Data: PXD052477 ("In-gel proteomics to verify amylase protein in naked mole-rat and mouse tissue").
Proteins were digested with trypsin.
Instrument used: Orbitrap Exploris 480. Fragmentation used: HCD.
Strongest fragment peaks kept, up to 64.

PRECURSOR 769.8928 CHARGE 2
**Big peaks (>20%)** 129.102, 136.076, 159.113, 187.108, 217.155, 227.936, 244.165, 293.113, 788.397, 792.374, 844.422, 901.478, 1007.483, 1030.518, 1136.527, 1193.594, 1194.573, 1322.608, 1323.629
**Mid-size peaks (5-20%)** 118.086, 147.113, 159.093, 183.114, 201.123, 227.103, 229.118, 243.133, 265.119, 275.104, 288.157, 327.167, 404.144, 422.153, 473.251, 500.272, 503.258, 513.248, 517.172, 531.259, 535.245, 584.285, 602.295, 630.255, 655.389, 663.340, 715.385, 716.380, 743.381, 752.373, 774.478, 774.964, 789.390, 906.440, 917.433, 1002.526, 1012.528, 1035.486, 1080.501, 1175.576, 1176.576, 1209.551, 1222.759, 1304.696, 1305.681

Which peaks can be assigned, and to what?
m/z 118.086: y1
m/z 217.155: y2
m/z 187.108: b2
m/z 288.157: b3
m/z 531.259: b5
m/z 788.397: b7
m/z 901.478: b8
m/z 1030.518: b9
m/z 1193.594: b10
m/z 1322.608: b11
m/z 327.167: b4-H2O
m/z 513.248: b5-H2O
m/z 1012.528: b9-H2O
m/z 1175.576: b10-H2O
m/z 1176.576: b10-NH3
m/z 159.113: a2
m/z 1002.526: a9
m/z 183.114: internal-VT-H2O
m/z 201.123: internal-VT
m/z 229.118: internal-EV
m/z 243.133: internal-EI
m/z 265.119: internal-EY-CO
m/z 275.104: internal-EY-H2O
m/z 293.113: internal-EY
m/z 473.251: internal-TGWK
m/z 500.272: internal-KEIE
m/z 535.245: internal-EIEY
m/z 136.076: imm Y
m/z 159.093: imm W

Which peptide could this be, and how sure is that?
SVTGWKEIEYEVV
Match confidence: 99%
Alternatives: n/a